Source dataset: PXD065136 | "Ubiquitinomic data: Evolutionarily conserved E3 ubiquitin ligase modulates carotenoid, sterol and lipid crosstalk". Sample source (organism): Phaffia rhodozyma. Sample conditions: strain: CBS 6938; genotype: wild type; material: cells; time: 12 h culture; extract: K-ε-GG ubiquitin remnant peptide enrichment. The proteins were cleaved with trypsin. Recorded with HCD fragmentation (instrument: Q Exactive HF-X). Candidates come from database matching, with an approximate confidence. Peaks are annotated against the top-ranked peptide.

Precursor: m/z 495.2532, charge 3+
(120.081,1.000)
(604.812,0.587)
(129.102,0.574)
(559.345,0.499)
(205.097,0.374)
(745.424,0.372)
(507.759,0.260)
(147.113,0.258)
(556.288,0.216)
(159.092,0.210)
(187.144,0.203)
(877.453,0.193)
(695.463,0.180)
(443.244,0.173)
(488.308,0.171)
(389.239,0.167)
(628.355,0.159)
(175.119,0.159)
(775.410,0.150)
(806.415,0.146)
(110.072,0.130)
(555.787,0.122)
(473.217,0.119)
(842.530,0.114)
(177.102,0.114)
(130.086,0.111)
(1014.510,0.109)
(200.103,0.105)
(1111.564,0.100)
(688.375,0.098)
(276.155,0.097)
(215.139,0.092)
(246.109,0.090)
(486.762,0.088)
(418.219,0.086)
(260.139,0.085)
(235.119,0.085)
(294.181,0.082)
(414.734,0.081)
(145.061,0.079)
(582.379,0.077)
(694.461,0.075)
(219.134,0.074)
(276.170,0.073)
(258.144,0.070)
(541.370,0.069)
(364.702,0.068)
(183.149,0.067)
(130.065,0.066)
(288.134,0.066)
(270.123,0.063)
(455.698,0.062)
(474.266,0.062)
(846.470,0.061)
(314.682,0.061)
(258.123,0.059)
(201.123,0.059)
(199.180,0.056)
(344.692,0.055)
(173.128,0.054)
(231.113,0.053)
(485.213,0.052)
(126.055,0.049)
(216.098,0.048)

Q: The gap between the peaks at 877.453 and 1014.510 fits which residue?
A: The interval measures 137.057 and matches histidine (H), residue mass 137.059.

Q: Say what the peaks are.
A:
immonium H	110.072
immonium F	120.081
y_1	175.119
a_2	177.102
AGA internal	200.103
b_2	205.097
b_3-H2O	258.123
y_4	474.266
y_10++	507.759
y_11++	556.288
y_12++	604.812
y_8	806.415
y_9	877.453
y_10	1014.510
y_11	1111.564

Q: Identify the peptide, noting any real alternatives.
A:
1. FGAPPHAGAGFGLER, probability 0.99

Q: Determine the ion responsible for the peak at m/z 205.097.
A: Ion: b_2. m/z: 205.097. Corresponds to the first 2 residues (FG), charge 1+.

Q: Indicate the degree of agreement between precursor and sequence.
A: theoretical_mz=495.2529; error=+0.7 ppm.